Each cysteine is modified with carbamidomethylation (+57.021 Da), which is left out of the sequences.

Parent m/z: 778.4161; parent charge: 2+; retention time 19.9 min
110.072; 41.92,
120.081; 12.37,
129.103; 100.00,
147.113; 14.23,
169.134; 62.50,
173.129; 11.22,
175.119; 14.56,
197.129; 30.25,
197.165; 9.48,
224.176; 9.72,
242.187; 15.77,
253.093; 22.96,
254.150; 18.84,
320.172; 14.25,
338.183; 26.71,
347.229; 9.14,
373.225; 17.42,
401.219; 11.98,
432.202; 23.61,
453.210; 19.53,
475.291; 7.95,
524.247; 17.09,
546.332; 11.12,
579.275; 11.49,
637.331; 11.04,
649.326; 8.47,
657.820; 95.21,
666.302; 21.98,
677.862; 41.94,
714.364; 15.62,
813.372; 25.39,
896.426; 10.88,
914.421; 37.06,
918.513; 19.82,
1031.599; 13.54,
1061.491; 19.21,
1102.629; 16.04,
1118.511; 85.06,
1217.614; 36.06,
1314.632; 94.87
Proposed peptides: {"KLPVGFTFSFPCR": "probable, 90%"}
PTMs: only the fixed ones | Calculated mass: 1554.8017 Da | Precursor mass error: +10.2 ppm | Share of listed intensity explained: 56% | Cleavages seen: 10 of 12 | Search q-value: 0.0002 | Protein match: Hexokinase-1 (Hk1, P17710) | Location: 203-215 | Neutral mass: 1554.818 Da | Order not fixed by the main ion series: P3-V4, P11-C12
Fragment assignments: 120.081 is immonium F, 169.134 is int(PV-CO), 175.119 is y(1), 197.129 is int(PV), 224.176 is b(2)-H2O, 242.187 is b(2), 254.150 is int(PVG), 401.219 is int(PVGF), 432.202 is y(3), 579.275 is y(4), 657.820 is y(11)++, 666.302 is y(5), 714.364 is y(12)++, 813.372 is y(6), 914.421 is y(7), 1061.491 is y(8), 1118.511 is y(9), 1314.632 is y(11)

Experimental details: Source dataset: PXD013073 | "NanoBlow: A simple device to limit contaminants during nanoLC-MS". Sample species: Mus musculus. The proteins underwent trypsin digestion. MS2 spectra: HCD, acquired on Q Exactive.